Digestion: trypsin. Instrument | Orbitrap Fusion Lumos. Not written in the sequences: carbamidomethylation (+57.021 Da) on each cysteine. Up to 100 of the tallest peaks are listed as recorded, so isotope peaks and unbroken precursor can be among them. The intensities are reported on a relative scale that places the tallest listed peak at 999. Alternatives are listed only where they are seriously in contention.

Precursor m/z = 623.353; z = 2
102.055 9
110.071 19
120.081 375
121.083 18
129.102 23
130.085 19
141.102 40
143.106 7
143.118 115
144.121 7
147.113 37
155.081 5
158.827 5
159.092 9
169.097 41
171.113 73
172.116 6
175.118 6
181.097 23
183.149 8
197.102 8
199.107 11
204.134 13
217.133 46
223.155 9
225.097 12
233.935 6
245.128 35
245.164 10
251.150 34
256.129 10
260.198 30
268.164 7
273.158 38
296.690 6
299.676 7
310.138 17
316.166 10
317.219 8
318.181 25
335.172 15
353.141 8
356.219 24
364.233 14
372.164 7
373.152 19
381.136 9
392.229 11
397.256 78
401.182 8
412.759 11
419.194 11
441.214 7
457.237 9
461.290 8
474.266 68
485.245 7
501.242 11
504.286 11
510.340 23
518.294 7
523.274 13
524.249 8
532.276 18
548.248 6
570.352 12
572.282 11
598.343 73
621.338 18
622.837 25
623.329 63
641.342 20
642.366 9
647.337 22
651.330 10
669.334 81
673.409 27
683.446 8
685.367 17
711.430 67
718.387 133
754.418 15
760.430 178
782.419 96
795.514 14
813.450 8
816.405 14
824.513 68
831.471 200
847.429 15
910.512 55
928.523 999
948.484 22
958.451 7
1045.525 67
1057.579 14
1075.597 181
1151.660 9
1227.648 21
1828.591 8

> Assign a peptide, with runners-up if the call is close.
GIFPASYIHLK
Conf.: confident, 99%

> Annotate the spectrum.
147.113: y1 | 260.198: y2 | 397.256: y3 | 510.340: y4 | 673.409: y5 | 760.430: y6 | 831.471: y7 | 928.523: y8 | 1075.597: y9 | 171.113: b2 | 318.181: b3 | 129.102: y1-H2O | 130.085: y1-NH3 | 813.450: y7-H2O | 910.512: y8-H2O | 1057.579: y9-H2O | 143.118: a2 | 141.102: int PA-CO | 169.097: int PA | 217.133: int FP-CO | 223.155: int IH-CO | 245.128: int FP | 251.150: int IH | 256.129: int PAS | 316.166: int FPA | 364.233: int IHL | 419.194: int PASY | 501.242: int SYIH | 532.276: int PASYI | 669.334: int PASYIH | 110.071: immonium H | 120.081: immonium F | 121.083: immonium F isotope | 144.121: a2 isotope | 172.116: b2 isotope

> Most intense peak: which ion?
The peak at m/z 928.523 is the ion y8, which here means the last 8 residues (PASYIHLK), charge 1+.

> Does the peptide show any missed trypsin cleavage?
No.